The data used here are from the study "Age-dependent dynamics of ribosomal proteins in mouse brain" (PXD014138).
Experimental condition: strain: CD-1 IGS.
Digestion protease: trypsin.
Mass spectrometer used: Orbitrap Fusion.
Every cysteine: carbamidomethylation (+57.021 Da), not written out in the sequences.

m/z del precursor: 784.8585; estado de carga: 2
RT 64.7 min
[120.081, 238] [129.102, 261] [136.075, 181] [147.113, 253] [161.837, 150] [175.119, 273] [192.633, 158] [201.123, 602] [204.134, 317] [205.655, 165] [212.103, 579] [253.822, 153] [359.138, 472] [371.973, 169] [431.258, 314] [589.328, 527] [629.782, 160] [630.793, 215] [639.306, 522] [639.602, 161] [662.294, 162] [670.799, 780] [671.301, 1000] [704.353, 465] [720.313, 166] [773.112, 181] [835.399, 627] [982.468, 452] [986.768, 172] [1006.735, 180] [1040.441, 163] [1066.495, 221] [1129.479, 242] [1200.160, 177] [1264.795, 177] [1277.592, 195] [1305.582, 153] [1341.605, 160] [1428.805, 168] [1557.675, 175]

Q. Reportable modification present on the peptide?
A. Yes, it carries oxidation on M5.

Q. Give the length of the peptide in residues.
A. Number of residues: 15.

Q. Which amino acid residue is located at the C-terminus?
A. Lysine (K)

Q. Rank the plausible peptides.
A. DIPNM(ox)FMDSAGGLGK
Reliability: 99%

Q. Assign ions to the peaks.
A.
ion	m/z
y13 2+ iso1	671.301
y13 2+	670.799
y9	835.399
a2	201.123
internal-PN	212.103
y7	589.328
internal-PNM(ox)	359.138
y8	704.353
y10	982.468
y2	204.134
y5	431.258
y1-H2O	129.102
y1	147.113
y11	1129.479
F immonium	120.081
y13-NH3 2+	662.294

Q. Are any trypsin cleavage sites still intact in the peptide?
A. Count: 0.